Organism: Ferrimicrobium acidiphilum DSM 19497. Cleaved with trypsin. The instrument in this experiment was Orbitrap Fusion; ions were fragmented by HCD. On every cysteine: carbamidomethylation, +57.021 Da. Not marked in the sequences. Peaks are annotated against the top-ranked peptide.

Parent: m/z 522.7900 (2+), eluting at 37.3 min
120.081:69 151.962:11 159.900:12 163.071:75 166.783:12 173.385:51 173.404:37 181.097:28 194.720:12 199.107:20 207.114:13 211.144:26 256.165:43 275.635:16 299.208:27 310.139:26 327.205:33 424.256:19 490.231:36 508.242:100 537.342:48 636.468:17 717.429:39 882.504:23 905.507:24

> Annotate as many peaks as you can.
  163.071 y2
  310.139 y3
  508.242 y5
  256.165 b3
  327.205 b4
  424.256 b5
  537.342 b6
  882.504 b9
  490.231 y5-H2O
  717.429 b8-H2O
  299.208 a4
  181.097 internal-PT-H2O
  199.107 internal-PT
  211.144 internal-PL
  120.081 Imm-F

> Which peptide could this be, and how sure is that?
VGVAPLPTFSG
Reliability: 0.99

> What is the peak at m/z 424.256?
For m/z 424.256, the assignment is b5: the first 5 residues (VGVAP), charge 1+.